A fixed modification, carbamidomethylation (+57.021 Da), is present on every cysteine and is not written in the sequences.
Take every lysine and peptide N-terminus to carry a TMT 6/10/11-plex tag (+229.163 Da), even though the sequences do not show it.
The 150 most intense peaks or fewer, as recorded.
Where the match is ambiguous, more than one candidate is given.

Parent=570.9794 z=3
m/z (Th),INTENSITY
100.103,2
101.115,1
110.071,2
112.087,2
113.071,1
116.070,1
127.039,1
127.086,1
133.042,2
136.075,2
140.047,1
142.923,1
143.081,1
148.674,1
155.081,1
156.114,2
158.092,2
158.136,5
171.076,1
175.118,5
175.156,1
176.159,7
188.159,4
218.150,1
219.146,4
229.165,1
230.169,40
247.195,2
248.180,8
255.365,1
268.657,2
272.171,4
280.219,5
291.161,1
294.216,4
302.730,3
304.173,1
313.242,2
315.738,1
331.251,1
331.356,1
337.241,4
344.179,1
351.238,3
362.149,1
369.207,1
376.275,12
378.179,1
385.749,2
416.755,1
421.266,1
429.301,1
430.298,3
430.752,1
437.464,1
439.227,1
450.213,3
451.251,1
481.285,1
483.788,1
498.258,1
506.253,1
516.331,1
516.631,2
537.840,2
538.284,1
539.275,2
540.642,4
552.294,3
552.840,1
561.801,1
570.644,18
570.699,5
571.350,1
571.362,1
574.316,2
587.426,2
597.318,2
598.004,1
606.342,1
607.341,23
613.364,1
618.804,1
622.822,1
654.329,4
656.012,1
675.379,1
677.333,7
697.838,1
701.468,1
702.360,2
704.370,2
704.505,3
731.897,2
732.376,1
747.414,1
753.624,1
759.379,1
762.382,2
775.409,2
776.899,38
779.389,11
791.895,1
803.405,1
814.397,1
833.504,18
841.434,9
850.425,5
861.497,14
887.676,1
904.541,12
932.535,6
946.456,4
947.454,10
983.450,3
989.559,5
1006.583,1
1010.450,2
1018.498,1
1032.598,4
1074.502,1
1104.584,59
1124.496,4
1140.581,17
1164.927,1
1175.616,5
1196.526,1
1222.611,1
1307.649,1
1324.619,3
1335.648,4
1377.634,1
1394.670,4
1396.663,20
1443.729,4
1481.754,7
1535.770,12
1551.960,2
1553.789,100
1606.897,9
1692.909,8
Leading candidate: KNCAGDACK 0.99
Modifications: only the fixed ones | Backbone bonds with an ion: 8 of 8 | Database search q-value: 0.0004 | Neutral mass: 1709.916 Da | Order taken from the database: none
Marked peaks:
| m/z | ion |
|---|---|
| 376.28 | y1 |
| 268.66 | y2^2 |
| 607.34 | y3 |
| 304.17 | y3^2 |
| 779.39 | y5 |
| 850.43 | y6 |
| 1010.45 | y7 |
| 1124.50 | y8 |
| 587.43 | b1 |
| 294.22 | b1^2 |
| 701.47 | b2 |
| 351.24 | b2^2 |
| 861.50 | b3 |
| 932.54 | b4 |
| 989.56 | b5 |
| 1104.58 | b6 |
| 1175.62 | b7 |
| 1335.65 | b8 |
| 833.50 | a3 |
| 904.54 | a4 |
| 1307.65 | a8 |
| 133.04 | imm C(cam) |
| 230.17 | tag ion |

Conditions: The biological source of the sample is Nematostella vectensis. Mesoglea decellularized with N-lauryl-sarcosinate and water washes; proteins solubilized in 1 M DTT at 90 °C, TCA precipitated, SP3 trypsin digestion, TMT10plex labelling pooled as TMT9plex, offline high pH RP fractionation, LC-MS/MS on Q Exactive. Experimental condition: material: decellularized mesoglea (extracellular matrix). Proteolysis was carried out with trypsin. MS/MS acquired on Q Exactive.